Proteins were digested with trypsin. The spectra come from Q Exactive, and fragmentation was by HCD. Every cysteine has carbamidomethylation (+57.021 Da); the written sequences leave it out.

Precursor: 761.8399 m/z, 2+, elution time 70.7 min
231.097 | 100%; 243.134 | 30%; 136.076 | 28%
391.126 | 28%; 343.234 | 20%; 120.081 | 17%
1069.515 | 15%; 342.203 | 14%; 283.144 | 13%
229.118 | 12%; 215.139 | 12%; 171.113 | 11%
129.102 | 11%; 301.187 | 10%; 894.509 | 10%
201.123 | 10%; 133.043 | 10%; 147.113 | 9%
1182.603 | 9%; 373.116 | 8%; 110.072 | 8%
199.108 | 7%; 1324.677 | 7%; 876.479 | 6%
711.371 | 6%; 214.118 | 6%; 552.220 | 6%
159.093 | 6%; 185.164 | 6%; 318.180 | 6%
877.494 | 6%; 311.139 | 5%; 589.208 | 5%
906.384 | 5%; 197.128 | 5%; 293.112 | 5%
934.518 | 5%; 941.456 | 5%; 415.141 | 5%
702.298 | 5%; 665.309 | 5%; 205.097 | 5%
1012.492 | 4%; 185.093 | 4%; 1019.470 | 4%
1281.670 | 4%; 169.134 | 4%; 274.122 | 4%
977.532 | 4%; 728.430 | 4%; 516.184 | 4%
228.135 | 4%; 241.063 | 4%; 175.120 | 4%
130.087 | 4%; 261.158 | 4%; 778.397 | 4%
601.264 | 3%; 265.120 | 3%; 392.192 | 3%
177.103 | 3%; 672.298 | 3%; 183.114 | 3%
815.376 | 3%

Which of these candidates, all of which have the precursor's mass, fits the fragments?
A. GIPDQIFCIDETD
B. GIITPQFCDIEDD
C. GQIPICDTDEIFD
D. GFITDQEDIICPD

GFITDQEDIICPD, labeled D. Matched fragment ions of the b and y series: 1 for A, 1 for B, 0 for C and 6 for D.

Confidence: confident, 99%
Marked peaks:
m/z 120.081: immonium F
m/z 133.043: immonium C(cam)
m/z 177.103: a2
m/z 205.097: b2
m/z 231.097: y2
m/z 318.180: b3
m/z 342.203: internal-DII
m/z 373.116: y3-H2O
m/z 391.126: y3
m/z 906.384: b8
m/z 1019.470: b9